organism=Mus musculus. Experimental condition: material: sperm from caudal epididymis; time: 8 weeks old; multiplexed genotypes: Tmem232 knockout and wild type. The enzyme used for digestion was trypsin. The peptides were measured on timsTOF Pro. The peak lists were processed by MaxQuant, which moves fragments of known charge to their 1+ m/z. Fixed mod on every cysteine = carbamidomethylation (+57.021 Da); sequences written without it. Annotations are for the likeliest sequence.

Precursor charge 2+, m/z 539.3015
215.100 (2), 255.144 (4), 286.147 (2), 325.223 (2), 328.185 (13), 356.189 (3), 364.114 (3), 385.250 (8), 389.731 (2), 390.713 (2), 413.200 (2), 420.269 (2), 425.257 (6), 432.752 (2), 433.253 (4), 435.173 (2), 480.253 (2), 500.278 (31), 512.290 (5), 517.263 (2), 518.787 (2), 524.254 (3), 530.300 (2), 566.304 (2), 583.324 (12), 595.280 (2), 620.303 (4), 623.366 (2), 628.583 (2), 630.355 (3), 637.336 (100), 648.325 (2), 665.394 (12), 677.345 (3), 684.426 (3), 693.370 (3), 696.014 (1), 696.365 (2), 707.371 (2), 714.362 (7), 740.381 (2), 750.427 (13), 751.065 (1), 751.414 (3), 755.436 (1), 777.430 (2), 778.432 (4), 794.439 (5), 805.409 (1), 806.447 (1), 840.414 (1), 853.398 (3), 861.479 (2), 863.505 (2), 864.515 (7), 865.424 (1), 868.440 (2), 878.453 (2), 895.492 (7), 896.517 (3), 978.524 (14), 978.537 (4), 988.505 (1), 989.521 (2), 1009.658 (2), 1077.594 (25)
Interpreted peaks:
* 215.100 = b2
* 255.144 = y2-NH3
* 328.185 = b3
* 385.250 = y3
* 500.278 = y4
* 530.300 = parent-H2O²⁺
* 620.303 = y5-NH3
* 637.336 = y5
* 693.370 = b6
* 750.427 = y6
* 806.447 = b7
* 863.505 = y7
* 978.537 = y8
* 1077.594 = parent
Possible peptides:
1) VDLIHDLPR (99%)
Modified residues: none
Chemical formula: C48H80N14O14
Error: -8.7 ppm
Cleavages seen: 7 of 8
From protein: Titin (Ttn, A2ASS6)
Location: 19744-19752
Precursor neutral mass: 1076.588 Da
Stretches of unproven order: P8-R9